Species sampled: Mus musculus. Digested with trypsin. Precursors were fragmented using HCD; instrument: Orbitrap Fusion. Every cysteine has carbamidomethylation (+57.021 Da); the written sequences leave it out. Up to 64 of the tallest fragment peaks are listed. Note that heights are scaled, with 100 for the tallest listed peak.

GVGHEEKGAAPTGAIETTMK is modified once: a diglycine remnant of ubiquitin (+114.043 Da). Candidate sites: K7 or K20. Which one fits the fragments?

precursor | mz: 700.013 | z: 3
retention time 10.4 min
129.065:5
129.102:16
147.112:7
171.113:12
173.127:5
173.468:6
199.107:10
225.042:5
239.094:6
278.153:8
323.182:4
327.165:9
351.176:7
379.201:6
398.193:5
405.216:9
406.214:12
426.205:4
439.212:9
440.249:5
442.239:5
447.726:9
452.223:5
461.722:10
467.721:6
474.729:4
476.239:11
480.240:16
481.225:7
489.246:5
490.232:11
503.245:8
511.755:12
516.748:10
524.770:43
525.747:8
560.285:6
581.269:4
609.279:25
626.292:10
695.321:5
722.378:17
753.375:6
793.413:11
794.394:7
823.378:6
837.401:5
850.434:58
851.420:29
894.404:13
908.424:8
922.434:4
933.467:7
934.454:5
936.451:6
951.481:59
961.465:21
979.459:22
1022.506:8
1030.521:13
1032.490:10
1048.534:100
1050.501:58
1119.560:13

Checked against y9 at 951.481, y10 at 1048.534 and b10 at 1050.501: K7 fits, no fit for K20. Assigned site K7: GVGHEEK[GG]GAAPTGAIETTMK.

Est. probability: 0.99
Annotated peaks:
129.07 → int GA
129.10 → a2
147.11 → y1
171.11 → int PT-CO
199.11 → int PT
278.15 → y2
323.18 → a4
327.17 → int APTG
351.18 → b4
379.20 → y3
426.21 → b7(2+)
440.25 → int PTGAI
442.24 → int K[GG]GAA
476.24 → y9(2+)
480.24 → y4
481.23 → b9-H2O(2+)
490.23 → b9(2+)
516.75 → b10-H2O(2+)
524.77 → y10(2+)
525.75 → b10(2+)
560.29 → y11(2+)
609.28 → y5
722.38 → y6
793.41 → y7
850.43 → y8
851.42 → b17-H2O(2+)
908.42 → b8
933.47 → y9-H2O
934.45 → y9-NH3
951.48 → y9
961.47 → b9-H2O
979.46 → b9
1022.51 → a10
1030.52 → y10-H2O
1032.49 → b10-H2O
1048.53 → y10
1050.50 → b10
1119.56 → y11